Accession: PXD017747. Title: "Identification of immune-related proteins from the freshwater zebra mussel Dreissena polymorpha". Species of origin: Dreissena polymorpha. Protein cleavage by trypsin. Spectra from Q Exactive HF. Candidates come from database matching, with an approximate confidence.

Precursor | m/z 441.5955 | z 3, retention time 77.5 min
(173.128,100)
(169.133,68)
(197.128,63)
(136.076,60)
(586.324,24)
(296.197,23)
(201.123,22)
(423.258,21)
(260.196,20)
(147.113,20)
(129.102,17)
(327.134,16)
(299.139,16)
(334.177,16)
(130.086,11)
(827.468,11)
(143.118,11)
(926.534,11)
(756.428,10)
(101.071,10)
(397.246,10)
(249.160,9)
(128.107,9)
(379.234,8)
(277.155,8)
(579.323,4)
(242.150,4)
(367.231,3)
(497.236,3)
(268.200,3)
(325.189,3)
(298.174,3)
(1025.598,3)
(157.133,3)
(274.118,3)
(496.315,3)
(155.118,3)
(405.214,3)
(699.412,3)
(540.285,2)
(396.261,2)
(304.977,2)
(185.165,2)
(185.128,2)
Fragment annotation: a2+ 173.128 | internal-VP-CO 169.133 | internal-VP 197.128 | immonium Y 136.076 | y4+ 586.324 | internal-VPV 296.197 | b2+ 201.123 | y3+ 423.258 | y2+ 260.196 | y1+ 147.113 | y1-H2O+ 129.102 | internal-YY 327.134 | internal-YY-CO 299.139 | internal-GLY 334.177 | y1-NH3+ 130.086 | y7+ 827.468 | y8+ 926.534 | y6+ 756.428 | b4+ 397.246 | internal-LY-CO 249.160 | b4-H2O+ 379.234 | internal-LY 277.155 | internal-AGL 242.150 | internal-PVVA 367.231 | internal-GLYY 497.236 | b3+ 298.174 | y9+ 1025.598 | b5+ 496.315 | internal-AGLY 405.214 | y5+ 699.412
Peptide: TVPVVAGLYYLK, 99%
Modified residues: none
Formula: C65H103N13O16
Calculated mass: 1321.7646 Da
Mass error: +0.1 ppm
Bonds covered: 10 of 11
Source protein: Uncharacterized protein (DPMN_069854, A0A9D3Z1Y8)
Location: 2-13
Organism: Dreissena polymorpha
Precursor neutral mass: 1321.765 Da